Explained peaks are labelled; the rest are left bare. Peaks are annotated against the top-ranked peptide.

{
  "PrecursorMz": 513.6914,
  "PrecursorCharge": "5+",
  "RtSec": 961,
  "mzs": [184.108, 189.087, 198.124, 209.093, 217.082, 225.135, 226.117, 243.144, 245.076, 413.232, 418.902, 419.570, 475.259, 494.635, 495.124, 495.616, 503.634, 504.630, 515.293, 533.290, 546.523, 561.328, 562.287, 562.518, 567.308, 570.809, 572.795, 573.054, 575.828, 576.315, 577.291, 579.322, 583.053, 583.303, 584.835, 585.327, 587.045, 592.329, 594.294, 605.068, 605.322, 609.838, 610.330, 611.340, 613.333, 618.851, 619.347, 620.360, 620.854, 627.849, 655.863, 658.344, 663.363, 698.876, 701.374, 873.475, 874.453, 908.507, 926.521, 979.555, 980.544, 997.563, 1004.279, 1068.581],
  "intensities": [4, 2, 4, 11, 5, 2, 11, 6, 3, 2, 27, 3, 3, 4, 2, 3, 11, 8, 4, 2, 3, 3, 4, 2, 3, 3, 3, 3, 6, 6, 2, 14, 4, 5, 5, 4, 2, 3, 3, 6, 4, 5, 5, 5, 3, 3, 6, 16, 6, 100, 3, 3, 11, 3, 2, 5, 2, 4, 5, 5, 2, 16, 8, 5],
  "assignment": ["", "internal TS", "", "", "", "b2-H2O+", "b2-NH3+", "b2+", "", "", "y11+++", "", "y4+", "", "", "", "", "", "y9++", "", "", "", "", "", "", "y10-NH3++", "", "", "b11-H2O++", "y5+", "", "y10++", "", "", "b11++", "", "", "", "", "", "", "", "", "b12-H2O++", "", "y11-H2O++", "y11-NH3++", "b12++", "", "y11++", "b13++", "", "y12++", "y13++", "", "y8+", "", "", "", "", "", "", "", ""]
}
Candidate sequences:
* NKPKKPLTSSSAAPQRPISTQRTA [90%]
Modified residues: none
Formula: C109H190N36O35
Monoisotopic mass: 2563.4194 Da
Precursor error: +0.5 ppm
Explained intensity: 57%
Bond coverage: 9 of 23
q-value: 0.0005
Protein: Microtubule-associated protein RP/EB family member 1 (MAPRE1, Q15691)
Location: 147-170
Taxon: Homo sapiens
Residues whose order the peaks leave open: N1-K2, P3-S11, P17-S19, Q21-A24

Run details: Sampled organism(s): Homo sapiens. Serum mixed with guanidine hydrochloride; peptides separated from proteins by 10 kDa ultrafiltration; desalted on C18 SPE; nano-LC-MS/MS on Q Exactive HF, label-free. The sample: material: blood serum; clinical group: healthy; extract: endogenous peptides (below 10 kDa ultrafiltrate, C18 desalted). Digestion protocol: none (no protease). Analysis was carried out on Q Exactive HF.